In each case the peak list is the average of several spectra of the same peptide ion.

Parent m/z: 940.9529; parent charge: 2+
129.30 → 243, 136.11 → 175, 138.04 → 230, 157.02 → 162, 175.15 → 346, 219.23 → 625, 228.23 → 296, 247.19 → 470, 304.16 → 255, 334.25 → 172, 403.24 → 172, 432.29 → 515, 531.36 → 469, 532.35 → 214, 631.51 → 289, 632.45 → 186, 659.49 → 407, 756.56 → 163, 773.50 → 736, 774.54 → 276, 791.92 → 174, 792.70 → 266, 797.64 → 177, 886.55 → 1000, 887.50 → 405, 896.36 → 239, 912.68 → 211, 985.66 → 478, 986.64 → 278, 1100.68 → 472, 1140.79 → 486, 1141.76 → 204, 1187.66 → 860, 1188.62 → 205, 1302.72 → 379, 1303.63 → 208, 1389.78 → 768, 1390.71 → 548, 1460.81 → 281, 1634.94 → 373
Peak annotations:
175.15,y1 +R
304.16,y2 +E
432.29,y3 +Q
531.36,y4 +V
659.49,y5 +Q
773.50,y6 +N
886.55,y7 +L
985.66,y8 +V
1100.68,y9 +D
1187.66,y10 +S
1302.72,y11 +D
1389.78,y12 +S
1460.81,y13 +A
1634.94,y15 +SS
247.19,b2 +FV
334.25,b3 +S
896.36,b9
403.24,b4-18
219.23,a2
532.35,y4 13C
774.54,y6 13C
887.50,y7 13C
986.64,y8 13C
1188.62,y10 13C
1303.63,y11 13C
1390.71,y12 13C
Candidate: FVSSASDSDVLNQVQER
Chance of being right: 99%
Chemical formula: C78H125N23O31
Monoisotopic mass: 1879.8912 Da
Intensity explained: 77%
Bonds covered: 15 of 16

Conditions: This one is from Zea mays. Precursors were fragmented using HCD. Fragment tolerance: 0.5 m/z.